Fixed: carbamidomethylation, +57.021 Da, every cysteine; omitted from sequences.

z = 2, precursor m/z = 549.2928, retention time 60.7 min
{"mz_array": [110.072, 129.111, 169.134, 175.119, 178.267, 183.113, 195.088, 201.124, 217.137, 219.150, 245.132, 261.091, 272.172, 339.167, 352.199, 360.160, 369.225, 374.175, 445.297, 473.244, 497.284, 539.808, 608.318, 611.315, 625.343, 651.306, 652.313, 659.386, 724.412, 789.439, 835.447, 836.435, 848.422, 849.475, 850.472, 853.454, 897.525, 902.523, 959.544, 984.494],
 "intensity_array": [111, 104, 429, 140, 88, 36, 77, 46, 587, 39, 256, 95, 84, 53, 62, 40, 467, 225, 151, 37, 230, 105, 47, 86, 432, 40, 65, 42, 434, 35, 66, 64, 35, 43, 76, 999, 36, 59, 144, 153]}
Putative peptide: LMEVQQPPR
How sure: 99%
Elemental formula: C47H80N14O14S
Share of listed intensity explained: 70%
Bond coverage: 8 of 8
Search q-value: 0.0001
Protein: Flagellar L-ring protein (flgH, Q2KCF5)
Location: 219-227
Organism: Rhizobium etli
Precursor neutral mass: 1096.571 Da
What each peak is:
y1+ 175.119
a2+ 217.137
b2+ 245.132
ME internal 261.091
y2+ 272.172
y3-NH3+ 352.199
MEV internal 360.160
y3+ 369.225
b3+ 374.175
b4+ 473.244
y4+ 497.284
y5-NH3+ 608.318
y5+ 625.343
y6+ 724.412
y7-H2O+ 835.447
y7-NH3+ 836.435
y7+ 853.454
y8+ 984.494

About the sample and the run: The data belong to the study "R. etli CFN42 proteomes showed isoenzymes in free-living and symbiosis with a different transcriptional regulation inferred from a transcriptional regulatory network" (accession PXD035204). The sample derives from Rhizobium etli CFN 42. Conditions of this sample: strain: CFN42; material: free-living cells; setting: free-living culture; time: 6 h growth; medium: minimal medium with ammonium chloride and succinate. The protein sample was treated with trypsin for digestion. Instrument and fragmentation method: LTQ, HCD.